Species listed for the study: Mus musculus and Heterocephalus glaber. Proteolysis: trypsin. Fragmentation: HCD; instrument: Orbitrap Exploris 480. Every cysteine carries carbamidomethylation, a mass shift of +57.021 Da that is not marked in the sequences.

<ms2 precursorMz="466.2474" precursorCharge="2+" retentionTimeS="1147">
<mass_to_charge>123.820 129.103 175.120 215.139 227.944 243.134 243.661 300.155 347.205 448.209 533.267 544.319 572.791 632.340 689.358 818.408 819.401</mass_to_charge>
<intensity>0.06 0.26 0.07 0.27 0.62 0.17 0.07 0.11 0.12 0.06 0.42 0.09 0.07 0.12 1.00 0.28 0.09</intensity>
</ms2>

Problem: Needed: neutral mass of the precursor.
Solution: 930.480 Da, where the mass equals 2 times (m/z − 1.00728).

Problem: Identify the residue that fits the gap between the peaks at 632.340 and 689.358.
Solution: The difference is 57.018, which corresponds to glycine (G), residue mass 57.021.

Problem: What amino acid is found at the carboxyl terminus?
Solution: Arginine (R)

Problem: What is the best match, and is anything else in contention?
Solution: {"LEGVGEATR": 0.99}

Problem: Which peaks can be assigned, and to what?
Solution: y1 175.120, a2 215.139, b2 243.134, b3 300.155, y3 347.205, y5 533.267, y6 632.340, y7 689.358, y8 818.408